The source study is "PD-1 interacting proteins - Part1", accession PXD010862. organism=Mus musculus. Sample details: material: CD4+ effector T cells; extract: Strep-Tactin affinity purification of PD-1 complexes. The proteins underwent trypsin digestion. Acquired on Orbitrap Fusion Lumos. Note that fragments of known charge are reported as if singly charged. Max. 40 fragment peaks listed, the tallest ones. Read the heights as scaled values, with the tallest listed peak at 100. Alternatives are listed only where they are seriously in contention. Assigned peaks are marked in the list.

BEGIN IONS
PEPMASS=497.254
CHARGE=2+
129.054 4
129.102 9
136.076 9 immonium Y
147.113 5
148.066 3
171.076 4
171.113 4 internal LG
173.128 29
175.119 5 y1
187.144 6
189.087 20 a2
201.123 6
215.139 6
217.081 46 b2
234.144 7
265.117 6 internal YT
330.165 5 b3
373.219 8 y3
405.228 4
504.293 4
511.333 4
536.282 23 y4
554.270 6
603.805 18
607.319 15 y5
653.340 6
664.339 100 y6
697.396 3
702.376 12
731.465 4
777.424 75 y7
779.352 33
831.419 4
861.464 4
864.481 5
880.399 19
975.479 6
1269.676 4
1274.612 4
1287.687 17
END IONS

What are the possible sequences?
* SELGAYTPR: confident

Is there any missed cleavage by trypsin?
None present.

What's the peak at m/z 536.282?
m/z 536.282 = y4; the last 4 residues (YTPR), charge 1+.

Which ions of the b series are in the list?
b2 and b3.

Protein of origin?
RAS protein activator like-3 (Rasal3, Q8C2K5), residues 239 to 247.